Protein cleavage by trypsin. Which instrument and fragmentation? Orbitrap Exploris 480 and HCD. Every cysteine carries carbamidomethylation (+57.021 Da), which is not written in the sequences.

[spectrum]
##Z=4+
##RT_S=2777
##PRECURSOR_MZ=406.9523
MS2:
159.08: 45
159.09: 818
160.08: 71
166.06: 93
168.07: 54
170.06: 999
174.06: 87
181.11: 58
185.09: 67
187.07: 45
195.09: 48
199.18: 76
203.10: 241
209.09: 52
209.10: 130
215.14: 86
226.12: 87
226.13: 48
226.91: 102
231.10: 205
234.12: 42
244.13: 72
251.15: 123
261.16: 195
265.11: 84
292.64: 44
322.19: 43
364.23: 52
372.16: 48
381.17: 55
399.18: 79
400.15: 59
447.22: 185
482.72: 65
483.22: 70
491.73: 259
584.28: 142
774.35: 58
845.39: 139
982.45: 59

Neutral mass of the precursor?
1623.780 Da, which is the difference m/z − 1.00728 multiplied by 4.

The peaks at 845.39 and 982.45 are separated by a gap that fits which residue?
Gap: 137.06 | Match: histidine (H) | Residue mass: 137.06

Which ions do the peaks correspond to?
261.16: y2 +NK; 447.22: y4 +GE; 584.28: y5 +H; 292.64: y5++; 774.35: y6 +W[+3.9949]; 845.39: y7 +A; 982.45: y8 +H; 491.73: y8++; 244.13: y2-NH3; 482.72: y8-H2O++; 483.22: y8-NH3++; 322.19: internal-IHA; 364.23: internal-IIH; 399.18: internal-HAW[+3.9949]; 159.09: Imm-W

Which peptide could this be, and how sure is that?
1) WTEIIHAW[+3.9949]HGENK [0.90]